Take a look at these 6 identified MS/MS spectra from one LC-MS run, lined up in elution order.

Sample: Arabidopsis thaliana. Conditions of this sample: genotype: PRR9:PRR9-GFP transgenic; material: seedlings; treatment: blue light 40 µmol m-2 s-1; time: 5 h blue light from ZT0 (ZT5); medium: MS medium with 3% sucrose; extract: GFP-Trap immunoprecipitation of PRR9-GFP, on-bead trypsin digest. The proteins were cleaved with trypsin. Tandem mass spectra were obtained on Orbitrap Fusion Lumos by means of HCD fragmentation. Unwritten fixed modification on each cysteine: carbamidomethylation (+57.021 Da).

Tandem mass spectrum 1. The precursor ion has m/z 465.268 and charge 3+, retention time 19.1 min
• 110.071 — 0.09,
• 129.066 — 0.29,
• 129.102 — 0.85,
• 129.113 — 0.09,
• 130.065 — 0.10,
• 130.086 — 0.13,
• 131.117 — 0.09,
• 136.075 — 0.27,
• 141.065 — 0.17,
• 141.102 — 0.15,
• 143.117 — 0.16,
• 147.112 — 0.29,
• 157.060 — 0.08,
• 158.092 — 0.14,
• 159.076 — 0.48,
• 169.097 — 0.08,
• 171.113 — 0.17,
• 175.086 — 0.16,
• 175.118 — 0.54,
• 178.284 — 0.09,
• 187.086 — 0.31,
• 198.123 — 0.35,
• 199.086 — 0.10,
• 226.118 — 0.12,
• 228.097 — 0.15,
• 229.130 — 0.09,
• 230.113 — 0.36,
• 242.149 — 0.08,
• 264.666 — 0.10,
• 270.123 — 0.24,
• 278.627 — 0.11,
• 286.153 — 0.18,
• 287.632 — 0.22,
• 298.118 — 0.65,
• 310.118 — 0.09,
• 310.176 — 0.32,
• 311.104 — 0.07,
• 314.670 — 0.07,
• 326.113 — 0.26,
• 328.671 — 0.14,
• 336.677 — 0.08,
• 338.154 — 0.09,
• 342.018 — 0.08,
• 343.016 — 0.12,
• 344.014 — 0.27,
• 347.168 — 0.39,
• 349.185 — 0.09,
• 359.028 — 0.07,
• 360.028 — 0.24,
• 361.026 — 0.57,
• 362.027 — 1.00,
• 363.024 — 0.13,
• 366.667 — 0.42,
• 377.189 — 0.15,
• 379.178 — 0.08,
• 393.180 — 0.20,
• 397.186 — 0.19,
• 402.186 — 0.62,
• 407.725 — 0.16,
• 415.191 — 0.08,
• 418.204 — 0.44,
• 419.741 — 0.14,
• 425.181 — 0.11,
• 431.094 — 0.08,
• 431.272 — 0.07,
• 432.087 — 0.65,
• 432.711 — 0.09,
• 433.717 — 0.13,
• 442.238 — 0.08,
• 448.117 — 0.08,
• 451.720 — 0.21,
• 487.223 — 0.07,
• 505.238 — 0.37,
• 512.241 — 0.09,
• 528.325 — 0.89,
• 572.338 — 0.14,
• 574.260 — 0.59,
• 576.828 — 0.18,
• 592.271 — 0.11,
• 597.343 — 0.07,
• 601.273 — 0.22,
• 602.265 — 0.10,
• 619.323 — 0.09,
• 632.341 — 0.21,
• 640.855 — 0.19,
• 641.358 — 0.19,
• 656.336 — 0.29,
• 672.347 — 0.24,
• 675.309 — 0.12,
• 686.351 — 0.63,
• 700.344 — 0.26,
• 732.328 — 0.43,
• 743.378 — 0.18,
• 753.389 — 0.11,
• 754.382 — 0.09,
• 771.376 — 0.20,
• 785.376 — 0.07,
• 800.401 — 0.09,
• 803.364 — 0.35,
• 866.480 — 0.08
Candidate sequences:
1. LQEREPLPQKR, good, 90%
Matched intensity: 15%
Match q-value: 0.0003
Marked peaks: 129.113 -> Imm-R; 158.092 -> y1-NH3+; 175.118 -> y1+; 242.149 -> b2+; 264.666 -> y4++; 328.671 -> b5++; 431.272 -> y3+; 528.325 -> y4+; 576.828 -> y9++; 632.341 -> y10-NH3++; 640.855 -> y10++; 641.358 -> y10++ 13C; 656.336 -> b5+; 753.389 -> b6+; 866.480 -> b7+

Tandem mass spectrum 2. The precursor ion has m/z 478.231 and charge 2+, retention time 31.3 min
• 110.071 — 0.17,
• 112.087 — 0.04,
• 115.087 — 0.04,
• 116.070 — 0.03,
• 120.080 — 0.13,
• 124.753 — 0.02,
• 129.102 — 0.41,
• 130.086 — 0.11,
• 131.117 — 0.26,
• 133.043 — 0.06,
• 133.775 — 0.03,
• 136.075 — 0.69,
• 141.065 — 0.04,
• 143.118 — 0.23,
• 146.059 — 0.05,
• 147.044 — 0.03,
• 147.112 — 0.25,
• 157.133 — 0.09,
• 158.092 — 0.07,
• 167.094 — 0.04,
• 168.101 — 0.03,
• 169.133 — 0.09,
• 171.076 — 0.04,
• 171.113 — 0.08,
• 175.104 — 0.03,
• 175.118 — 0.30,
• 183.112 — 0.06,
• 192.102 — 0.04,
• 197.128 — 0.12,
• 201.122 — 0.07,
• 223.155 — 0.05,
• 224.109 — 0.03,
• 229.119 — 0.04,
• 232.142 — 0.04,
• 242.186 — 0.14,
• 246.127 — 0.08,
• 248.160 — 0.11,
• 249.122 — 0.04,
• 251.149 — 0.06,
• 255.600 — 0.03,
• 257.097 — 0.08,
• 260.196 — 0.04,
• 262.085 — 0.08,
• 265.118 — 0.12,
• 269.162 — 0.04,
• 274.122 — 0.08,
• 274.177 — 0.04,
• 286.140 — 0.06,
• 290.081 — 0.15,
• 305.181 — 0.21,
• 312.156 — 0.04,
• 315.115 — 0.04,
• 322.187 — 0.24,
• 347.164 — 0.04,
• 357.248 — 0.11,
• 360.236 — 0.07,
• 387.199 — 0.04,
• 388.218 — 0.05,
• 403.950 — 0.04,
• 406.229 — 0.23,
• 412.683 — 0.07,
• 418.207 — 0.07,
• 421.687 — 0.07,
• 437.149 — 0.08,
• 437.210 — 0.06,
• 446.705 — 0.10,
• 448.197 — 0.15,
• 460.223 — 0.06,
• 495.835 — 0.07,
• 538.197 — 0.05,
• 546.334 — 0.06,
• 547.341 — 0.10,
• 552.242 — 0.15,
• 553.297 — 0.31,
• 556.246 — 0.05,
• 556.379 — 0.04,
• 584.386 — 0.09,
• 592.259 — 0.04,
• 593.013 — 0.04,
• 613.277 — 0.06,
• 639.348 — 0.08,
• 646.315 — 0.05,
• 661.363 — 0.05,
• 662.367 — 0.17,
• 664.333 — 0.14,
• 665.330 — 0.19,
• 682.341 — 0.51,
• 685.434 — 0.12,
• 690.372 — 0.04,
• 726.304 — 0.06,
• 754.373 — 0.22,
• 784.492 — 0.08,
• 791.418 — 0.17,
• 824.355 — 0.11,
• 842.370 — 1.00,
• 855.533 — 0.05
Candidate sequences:
1. ICEFTGTK, firm, 99%
Matched intensity: 38%
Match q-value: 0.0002
Marked peaks: 120.080 -> Imm-F; 129.102 -> y1-H2O+; 130.086 -> y1-NH3+; 133.043 -> Imm-C(cam); 147.112 -> y1+; 246.127 -> a2+; 248.160 -> y2+; 274.122 -> b2+; 305.181 -> y3+; 388.218 -> y4-H2O+; 406.229 -> y4+; 412.683 -> y7-H2O++; 421.687 -> y7++; 437.149 -> int. CEF; 538.197 -> int. CEFT; 553.297 -> y5+; 664.333 -> y6-H2O+; 682.341 -> y6+; 824.355 -> y7-H2O+; 842.370 -> y7+
Another precursor seems to contribute: VADLAKPLK, 2+, precursor 477.80. Ions: 171.113 -> b2+; 260.196 -> y2+; 286.140 -> b3+; 357.248 -> y3+; 556.379 -> y5+; 784.492 -> y7+; 855.533 -> y8+

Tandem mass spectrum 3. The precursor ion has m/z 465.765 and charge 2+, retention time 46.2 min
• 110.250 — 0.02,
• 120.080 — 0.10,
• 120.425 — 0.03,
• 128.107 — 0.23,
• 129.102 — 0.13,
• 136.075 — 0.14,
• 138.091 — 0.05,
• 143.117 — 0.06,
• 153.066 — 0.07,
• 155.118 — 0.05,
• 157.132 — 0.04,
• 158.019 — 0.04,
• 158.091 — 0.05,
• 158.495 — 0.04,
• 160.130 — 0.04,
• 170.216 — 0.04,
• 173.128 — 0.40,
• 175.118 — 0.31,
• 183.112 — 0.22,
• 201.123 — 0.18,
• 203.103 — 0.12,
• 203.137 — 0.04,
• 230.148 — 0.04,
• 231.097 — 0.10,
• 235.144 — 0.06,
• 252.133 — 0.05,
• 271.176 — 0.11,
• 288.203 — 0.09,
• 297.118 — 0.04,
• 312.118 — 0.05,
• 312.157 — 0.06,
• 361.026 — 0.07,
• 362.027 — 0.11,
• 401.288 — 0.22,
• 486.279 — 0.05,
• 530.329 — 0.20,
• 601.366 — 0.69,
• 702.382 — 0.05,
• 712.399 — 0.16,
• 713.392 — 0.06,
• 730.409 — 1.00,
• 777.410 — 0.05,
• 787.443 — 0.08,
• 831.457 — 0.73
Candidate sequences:
1. VTEAELIR, firm, 99%
Matched intensity: 72%
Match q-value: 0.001
Marked peaks: 158.091 -> y1-NH3+; 173.128 -> a2+; 175.118 -> y1+; 183.112 -> b2-H2O+; 201.123 -> b2+; 203.103 -> int. TE-CO; 231.097 -> int. TE; 271.176 -> y2-NH3+; 288.203 -> y2+; 312.157 -> b3-H2O+; 401.288 -> y3+; 530.329 -> y4+; 601.366 -> y5+; 712.399 -> y6-H2O+; 730.409 -> y6+; 831.457 -> y7+

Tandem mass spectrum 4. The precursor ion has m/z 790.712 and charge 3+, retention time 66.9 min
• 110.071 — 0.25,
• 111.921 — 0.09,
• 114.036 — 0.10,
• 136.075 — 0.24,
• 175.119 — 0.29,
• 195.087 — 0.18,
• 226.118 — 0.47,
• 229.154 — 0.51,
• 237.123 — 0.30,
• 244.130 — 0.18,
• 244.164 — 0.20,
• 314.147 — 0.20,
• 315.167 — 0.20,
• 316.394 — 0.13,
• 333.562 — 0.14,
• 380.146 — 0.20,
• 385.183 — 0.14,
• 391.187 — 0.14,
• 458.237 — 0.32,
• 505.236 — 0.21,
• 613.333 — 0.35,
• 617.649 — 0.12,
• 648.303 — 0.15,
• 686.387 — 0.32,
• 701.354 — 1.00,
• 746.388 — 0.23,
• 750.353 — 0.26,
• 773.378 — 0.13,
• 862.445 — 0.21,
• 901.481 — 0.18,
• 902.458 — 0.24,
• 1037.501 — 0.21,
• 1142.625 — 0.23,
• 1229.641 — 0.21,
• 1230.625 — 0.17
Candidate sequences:
1. GSVASSGDDDLHSLQSIPVGGSER, good, 90%
Matched intensity: 39%
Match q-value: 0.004
Marked peaks: 110.071 -> Imm-H; 175.119 -> y1+; 226.118 -> b3-H2O+; 244.130 -> b3+; 315.167 -> b4+; 391.187 -> y3+; 505.236 -> y5+; 701.354 -> y7+; 901.481 -> y9+; 1142.625 -> y11+; 1229.641 -> y12+

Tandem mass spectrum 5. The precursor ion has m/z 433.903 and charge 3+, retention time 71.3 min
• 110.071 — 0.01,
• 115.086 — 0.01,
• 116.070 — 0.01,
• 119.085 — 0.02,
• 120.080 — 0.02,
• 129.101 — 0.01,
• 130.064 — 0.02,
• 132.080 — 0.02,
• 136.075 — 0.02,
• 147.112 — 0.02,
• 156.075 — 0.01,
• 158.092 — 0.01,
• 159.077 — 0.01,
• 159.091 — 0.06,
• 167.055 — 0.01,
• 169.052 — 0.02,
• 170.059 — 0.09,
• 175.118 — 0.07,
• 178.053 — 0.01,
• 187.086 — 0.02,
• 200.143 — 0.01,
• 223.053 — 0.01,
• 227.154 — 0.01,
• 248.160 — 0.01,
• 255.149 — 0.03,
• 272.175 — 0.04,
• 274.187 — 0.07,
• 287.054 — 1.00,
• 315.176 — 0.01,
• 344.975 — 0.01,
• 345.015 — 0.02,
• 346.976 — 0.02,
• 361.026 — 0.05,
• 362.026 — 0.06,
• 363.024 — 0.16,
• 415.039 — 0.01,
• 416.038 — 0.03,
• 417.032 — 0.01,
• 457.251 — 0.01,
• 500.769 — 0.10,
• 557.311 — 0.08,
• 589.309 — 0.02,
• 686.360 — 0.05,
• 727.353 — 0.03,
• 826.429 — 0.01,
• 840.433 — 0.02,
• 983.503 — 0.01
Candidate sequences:
1. WISARPWEVR, firm, 99%
Matched intensity: 23%
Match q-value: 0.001
Marked peaks: 158.092 -> y1-NH3+; 159.091 -> Imm-W; 175.118 -> y1+; 272.175 -> a2+; 274.187 -> y2+; 315.176 -> int. SAR; 457.251 -> y7++; 500.769 -> y8++; 557.311 -> y9++; 589.309 -> y4+; 686.360 -> y5+; 983.503 -> y8-NH3+

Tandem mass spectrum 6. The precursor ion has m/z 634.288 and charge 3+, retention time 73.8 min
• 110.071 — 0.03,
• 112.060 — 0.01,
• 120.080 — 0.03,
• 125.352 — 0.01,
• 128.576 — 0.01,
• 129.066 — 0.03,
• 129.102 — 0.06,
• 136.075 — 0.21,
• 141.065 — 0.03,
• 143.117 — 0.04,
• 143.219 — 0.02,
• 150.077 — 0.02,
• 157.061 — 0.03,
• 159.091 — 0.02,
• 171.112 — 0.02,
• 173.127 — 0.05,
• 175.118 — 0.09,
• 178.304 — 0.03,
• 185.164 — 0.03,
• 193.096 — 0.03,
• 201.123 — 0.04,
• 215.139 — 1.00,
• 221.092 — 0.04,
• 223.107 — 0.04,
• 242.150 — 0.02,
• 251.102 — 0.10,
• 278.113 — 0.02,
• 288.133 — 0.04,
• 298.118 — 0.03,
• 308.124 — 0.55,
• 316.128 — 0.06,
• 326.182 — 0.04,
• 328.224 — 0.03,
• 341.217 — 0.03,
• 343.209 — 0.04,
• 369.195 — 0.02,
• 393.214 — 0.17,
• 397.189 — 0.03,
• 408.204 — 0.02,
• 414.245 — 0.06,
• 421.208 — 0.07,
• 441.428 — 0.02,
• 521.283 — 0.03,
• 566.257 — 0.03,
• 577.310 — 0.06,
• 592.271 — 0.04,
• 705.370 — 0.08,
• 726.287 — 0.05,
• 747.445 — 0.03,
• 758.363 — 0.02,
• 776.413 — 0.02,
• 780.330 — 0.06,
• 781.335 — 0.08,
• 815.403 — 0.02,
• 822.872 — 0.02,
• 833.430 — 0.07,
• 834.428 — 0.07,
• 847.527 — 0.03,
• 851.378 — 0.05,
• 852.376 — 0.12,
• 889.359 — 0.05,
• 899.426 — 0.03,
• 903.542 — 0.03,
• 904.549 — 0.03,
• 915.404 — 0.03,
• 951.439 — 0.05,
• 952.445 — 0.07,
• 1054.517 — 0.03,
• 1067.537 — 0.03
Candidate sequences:
1. AGEEIRDQLYCFEDR, good, 90%
Matched intensity: 12%
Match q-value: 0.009
Marked peaks: 120.080 -> Imm-F; 129.066 -> b2+; 136.075 -> Imm-Y; 175.118 -> y1+; 566.257 -> y4+; 726.287 -> y5+; 889.359 -> y6+; 899.426 -> b8+; 915.404 -> y14++